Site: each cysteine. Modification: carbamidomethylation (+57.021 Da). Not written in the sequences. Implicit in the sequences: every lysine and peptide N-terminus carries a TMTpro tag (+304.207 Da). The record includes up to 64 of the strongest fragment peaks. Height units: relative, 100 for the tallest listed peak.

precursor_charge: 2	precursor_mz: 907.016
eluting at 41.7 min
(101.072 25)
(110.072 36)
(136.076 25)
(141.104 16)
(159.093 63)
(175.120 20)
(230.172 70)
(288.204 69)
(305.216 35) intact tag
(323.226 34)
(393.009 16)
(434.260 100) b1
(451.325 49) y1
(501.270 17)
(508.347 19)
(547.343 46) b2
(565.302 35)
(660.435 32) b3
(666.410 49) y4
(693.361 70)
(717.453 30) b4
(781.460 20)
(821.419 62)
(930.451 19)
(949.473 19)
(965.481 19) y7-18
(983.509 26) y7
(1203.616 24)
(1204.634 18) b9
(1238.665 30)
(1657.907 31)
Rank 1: ELLGLSDDGGTK
Estimated confidence: 99%
Modifications: only the fixed ones
Formula: C66[13C]14H135N15[15N]4O27
Monoisotopic mass: 1812.0126 Da
Explained intensity: 36%
Order not shown by the fragments: S6-D8, G10-T11

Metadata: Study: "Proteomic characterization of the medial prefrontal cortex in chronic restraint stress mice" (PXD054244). The sample material stems from Mus musculus. The peptides come from proteins digested with trypsin. Measurements were performed with Orbitrap Fusion Lumos as the instrument.